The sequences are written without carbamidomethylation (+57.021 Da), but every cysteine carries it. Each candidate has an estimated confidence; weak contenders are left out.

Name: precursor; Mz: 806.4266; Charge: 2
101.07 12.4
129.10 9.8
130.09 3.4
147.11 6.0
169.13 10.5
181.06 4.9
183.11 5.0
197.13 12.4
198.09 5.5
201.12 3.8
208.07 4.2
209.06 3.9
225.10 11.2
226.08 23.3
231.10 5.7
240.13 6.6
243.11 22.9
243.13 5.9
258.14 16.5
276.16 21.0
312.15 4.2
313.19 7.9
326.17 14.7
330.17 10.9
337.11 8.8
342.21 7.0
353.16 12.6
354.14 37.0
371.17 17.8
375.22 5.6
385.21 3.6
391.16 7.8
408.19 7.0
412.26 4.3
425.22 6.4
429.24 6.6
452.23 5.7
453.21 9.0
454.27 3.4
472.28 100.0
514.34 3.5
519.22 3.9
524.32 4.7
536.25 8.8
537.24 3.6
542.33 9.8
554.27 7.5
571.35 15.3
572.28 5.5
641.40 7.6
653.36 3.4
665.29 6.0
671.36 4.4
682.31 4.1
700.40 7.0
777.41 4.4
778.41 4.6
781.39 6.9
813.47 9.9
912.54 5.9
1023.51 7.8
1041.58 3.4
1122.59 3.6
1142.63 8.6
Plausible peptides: {"QNQVTEVIEVPVEK": 0.90}
Formula: C70H118N18O25
Calculated monoisotopic mass: 1610.8516 Da
Error: -8.0 ppm
Bonds covered: 12 of 13
Protein: RNA binding effector protein Scp160 (NCU03897, V5IM50)
Organism: Neurospora crassa
Annotated peaks: 147.11 y1, 276.16 y2, 375.22 y3, 472.28 y4, 571.35 y5, 700.40 y6, 813.47 y7, 912.54 y8, 1041.58 y9, 1142.63 y10, 243.11 b2, 371.17 b3, 129.10 y1-H2O, 130.09 y1-NH3, 258.14 y2-H2O, 454.27 y4-H2O, 225.10 b2-H2O, 226.08 b2-NH3, 353.16 b3-H2O, 354.14 b3-NH3, 452.23 b4-H2O, 453.21 b4-NH3, 682.31 b6-H2O, 781.39 b7-H2O, 1023.51 b9-H2O, 1122.59 b10-H2O, 101.07 a1, 169.13 internal-VP-CO, 183.11 internal-VT-H2O, 197.13 internal-VP, 201.12 internal-VT, 231.10 internal-TE, 243.13 internal-IE, 312.15 internal-VTE-H2O, 330.17 internal-VTE

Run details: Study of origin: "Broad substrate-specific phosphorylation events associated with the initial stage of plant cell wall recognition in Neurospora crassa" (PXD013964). Organism of origin: Neurospora crassa. Sample details: strain: FGSC 2489; genotype: wild type; medium: Vogel's salts, pre-grown on 2% sucrose; treatment: cellobiose; dose: 0.5%; time: 2 minute. Digestion enzyme: trypsin. The instrument used was Q Exactive.